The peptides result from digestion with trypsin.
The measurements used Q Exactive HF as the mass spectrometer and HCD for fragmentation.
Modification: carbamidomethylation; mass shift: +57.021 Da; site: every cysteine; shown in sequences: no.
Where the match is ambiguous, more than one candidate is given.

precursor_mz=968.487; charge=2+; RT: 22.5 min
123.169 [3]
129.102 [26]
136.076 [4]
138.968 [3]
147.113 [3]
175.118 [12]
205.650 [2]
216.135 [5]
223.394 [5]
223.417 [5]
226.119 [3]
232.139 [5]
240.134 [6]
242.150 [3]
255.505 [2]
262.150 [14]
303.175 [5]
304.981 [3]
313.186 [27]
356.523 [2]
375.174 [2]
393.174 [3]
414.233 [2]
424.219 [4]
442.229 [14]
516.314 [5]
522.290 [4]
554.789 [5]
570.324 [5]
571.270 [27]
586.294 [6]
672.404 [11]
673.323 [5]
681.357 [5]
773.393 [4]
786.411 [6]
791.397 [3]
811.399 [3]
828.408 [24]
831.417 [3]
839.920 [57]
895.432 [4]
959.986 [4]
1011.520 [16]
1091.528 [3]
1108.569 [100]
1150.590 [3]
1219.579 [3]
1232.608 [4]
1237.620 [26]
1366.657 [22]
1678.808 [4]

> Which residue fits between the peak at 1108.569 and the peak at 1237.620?
Taking the difference yields 129.051, in agreement with glutamate (E), residue mass 129.043.

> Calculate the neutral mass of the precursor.
M = (m/z − 1.00728) × 2 = 1934.959 Da.

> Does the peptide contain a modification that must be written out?
No modifications to list.

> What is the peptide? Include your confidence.
KEPSKEEPPQLSGPEAGR 99%

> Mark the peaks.
175.118  y1
216.135  int. SK
226.119  int. PQ
232.139  y2
240.134  b2-H2O
242.150  int. QL
303.175  y3
313.186  int. PSK
414.233  a4
424.219  b4-H2O
442.229  b4
554.789  y11++
570.324  b5
571.270  int. PSKEE
586.294  y6
673.323  y7
681.357  b6-H2O
786.411  y8
791.397  y15++
828.408  b7
831.417  y16-NH3++
839.920  y16++
895.432  y17-H2O++
959.986  prec-NH3++
1011.520  y10
1108.569  y11
1237.620  y12
1366.657  y13